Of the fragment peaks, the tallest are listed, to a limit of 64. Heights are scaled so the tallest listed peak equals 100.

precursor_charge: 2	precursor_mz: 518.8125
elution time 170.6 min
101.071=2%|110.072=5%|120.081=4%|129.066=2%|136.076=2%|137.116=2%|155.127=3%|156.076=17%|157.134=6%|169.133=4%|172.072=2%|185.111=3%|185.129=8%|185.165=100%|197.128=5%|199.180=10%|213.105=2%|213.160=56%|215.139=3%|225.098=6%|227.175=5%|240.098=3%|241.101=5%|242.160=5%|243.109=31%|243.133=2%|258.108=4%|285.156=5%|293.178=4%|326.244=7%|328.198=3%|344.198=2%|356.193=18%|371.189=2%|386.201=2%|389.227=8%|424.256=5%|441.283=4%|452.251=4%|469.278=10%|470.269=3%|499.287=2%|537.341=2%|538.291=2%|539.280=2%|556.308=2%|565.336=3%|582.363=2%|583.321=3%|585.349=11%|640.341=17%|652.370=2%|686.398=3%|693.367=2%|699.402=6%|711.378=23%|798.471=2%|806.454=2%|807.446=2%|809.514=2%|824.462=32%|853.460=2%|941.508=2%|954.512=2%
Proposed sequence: VILAGNLLSH, 0.99
PTMs: none
Bond coverage: 8 of 9
Protein match: DNA polymerase delta subunit 2 (POLD2, P49005)
Position in protein: 241-250
Organism: Homo sapiens
Stretches of unproven order: V1-I2
Peak identities:
101.071=2% (int. AG-CO)|110.072=5% (imm(H))|120.081=4% (n/a)|129.066=2% (int. AG)|136.076=2% (n/a)|137.116=2% (n/a)|155.127=3% (n/a)|156.076=17% (y1)|157.134=6% (int. LA-CO)|169.133=4% (n/a)|172.072=2% (int. GN)|185.111=3% (n/a)|185.129=8% (int. LA)|185.165=100% (a2)|197.128=5% (n/a)|199.180=10% (int. IL-CO)|213.105=2% (n/a)|213.160=56% (b2)|215.139=3% (n/a)|225.098=6% (y2-H2O)|227.175=5% (int. IL)|240.098=3% (n/a)|241.101=5% (n/a)|242.160=5% (n/a)|243.109=31% (y2)|243.133=2% (n/a)|258.108=4% (n/a)|285.156=5% (int. GNL)|293.178=4% (n/a)|326.244=7% (b3)|328.198=3% (n/a)|344.198=2% (n/a)|356.193=18% (y3)|371.189=2% (n/a)|386.201=2% (n/a)|389.227=8% (n/a)|424.256=5% (n/a)|441.283=4% (n/a)|452.251=4% (n/a)|469.278=10% (y4)|470.269=3% (n/a)|499.287=2% (n/a)|537.341=2% (n/a)|538.291=2% (n/a)|539.280=2% (n/a)|556.308=2% (n/a)|565.336=3% (n/a)|582.363=2% (n/a)|583.321=3% (y5)|585.349=11% (n/a)|640.341=17% (y6)|652.370=2% (n/a)|686.398=3% (n/a)|693.367=2% (y7-H2O)|699.402=6% (n/a)|711.378=23% (y7)|798.471=2% (n/a)|806.454=2% (y8-H2O)|807.446=2% (n/a)|809.514=2% (n/a)|824.462=32% (y8)|853.460=2% (n/a)|941.508=2% (n/a)|954.512=2% (n/a)

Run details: Sample origin: Homo sapiens. Conditions of this sample: material: formalin-fixed paraffin-embedded tumor tissue; clinical group: diffuse large B-cell lymphoma; mixed: patient tumor and super-SILAC cell line standard; extract: tryptic peptides, strong anion exchange fractionation. Fragmented using HCD.